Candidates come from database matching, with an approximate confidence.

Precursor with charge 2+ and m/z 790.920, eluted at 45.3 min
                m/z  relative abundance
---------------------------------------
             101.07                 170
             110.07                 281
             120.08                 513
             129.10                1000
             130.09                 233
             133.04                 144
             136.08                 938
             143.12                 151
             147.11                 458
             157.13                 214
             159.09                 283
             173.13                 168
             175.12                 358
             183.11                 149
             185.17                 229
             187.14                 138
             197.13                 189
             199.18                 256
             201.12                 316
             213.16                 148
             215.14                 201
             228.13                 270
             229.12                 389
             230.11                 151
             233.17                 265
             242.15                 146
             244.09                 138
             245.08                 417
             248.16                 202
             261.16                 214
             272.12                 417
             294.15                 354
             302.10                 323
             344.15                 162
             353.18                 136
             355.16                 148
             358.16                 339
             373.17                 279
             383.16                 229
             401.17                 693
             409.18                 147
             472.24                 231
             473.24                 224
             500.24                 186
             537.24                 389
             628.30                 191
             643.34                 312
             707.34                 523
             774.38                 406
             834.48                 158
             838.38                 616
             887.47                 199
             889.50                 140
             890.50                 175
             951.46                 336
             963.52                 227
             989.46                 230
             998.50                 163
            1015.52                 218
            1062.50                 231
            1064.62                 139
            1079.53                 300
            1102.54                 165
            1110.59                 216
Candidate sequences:
* LDELFEAYRPVTK, probability 99%
Mods: none; Share of listed intensity explained: 28%; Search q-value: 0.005; Neutral mass: 1579.825 Da
Annotation: imm. F (120.08) | y1-H2O (129.10) | y1-NH3 (130.09) | imm. Y (136.08) | y1 (147.11) | a2 (201.12) | b2 (229.12) | y2 (248.16) | b3 (358.16) | y7 (834.48) | y8 (963.52) | y9 (1110.59)
Likely co-fragmented peptide: VGDEVQIMGLGADM[Oxidation]K, charge 2, m/z 789.88; its peaks: b3 (272.12) | y2 (294.15) | b4 (401.17) | y3 (409.18) | b5 (500.24) | y5 (537.24) | b6 (628.30) | y7 (707.34) | y8 (838.38) | y9 (951.46) | y10 (1079.53)

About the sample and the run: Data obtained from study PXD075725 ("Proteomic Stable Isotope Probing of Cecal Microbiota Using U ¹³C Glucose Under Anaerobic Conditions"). Recorded for this sample: organism: mouse cecal microbiota; treatment: 100% U-13C glucose labelling; medium: deoxygenated M9 medium with 0.3 g/L sodium thioglycolate; setting: anaerobic incubation. Proteolytic enzyme: trypsin. Setup: Orbitrap Fusion Lumos, HCD.